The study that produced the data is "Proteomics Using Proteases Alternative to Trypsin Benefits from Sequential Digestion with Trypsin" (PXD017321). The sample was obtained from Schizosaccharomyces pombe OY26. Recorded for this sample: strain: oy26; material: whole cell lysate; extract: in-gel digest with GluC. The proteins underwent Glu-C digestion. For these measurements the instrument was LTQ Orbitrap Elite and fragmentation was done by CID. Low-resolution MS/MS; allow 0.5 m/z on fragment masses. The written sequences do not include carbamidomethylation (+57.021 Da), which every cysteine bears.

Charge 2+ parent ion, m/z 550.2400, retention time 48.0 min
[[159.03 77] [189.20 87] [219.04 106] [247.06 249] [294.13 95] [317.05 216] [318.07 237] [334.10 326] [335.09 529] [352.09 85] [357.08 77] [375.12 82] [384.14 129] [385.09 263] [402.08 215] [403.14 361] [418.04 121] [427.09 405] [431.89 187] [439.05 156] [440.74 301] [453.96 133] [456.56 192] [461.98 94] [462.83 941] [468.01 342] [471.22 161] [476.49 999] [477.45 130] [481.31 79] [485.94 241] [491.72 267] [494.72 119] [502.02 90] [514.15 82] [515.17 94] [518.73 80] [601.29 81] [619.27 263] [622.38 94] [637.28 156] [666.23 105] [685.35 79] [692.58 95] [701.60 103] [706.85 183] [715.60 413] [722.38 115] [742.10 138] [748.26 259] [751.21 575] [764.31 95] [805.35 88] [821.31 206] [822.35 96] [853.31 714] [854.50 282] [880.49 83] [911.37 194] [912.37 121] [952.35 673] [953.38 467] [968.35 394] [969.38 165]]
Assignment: MGYERSEVE, probability 99%
Elemental formula: C45H70N12O18S; Mass error: +0.2 ppm; Bond coverage: 7 of 8; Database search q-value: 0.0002; Taxon: Schizosaccharomyces pombe
Fragment matches:
247.06 → y2
619.27 → y5
748.26 → y6
911.37 → y7
968.35 → y8
352.09 → b3
481.31 → b4
637.28 → b5
853.31 → b7
427.09 → b7++
952.35 → b8
334.10 → b3-H2O
854.50 → b7 isotope
912.37 → y7 isotope
953.38 → b8 isotope
969.38 → y8 isotope